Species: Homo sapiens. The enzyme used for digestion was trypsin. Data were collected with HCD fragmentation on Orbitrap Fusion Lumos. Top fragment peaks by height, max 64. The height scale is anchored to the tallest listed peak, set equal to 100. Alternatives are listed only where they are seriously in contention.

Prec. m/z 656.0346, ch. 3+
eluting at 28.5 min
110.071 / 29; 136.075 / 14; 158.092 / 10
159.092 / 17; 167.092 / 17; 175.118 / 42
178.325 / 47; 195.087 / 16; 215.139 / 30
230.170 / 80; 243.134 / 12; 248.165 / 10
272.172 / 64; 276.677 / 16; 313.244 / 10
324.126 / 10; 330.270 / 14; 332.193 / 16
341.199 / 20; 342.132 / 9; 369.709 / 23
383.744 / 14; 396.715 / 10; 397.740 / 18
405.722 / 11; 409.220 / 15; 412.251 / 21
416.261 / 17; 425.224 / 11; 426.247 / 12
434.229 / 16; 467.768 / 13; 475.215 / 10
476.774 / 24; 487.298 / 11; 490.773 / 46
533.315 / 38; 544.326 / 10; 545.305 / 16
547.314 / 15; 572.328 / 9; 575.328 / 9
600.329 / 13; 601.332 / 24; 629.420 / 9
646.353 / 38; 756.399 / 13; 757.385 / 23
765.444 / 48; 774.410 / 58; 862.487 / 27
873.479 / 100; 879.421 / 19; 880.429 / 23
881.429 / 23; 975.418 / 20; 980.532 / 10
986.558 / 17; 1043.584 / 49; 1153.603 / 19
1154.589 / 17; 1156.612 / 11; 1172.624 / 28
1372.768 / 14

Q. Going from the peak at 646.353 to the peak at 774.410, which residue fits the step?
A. Gap: 128.057 | Match: glutamine (Q) | Residue mass: 128.059

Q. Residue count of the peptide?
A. The peptide has 15 residues.

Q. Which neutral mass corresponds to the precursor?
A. M = (m/z − 1.00728) × 3 = 1965.082 Da.

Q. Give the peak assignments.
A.
175.12,y1
416.26,y3
545.31,y4
646.35,y5
774.41,y6
873.48,y7
986.56,y8
1043.58,y9
1172.62,y10
765.44,y11^2
862.49,y13^2
575.33,y13^3
243.13,b2
397.74,b5^2
980.53,b7
490.77,b7^2
547.31,b8^2
158.09,y1-17
756.40,y6-18
757.39,y6-17
215.14,a2
167.09,int GH-28
195.09,int GH
544.33,int K[+229.1629]EG
110.07,imm(H)
230.17,tag ion

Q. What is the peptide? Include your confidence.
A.
1. LEGHK[+229.1629]EGIVQTEQIR: almost certain, 99%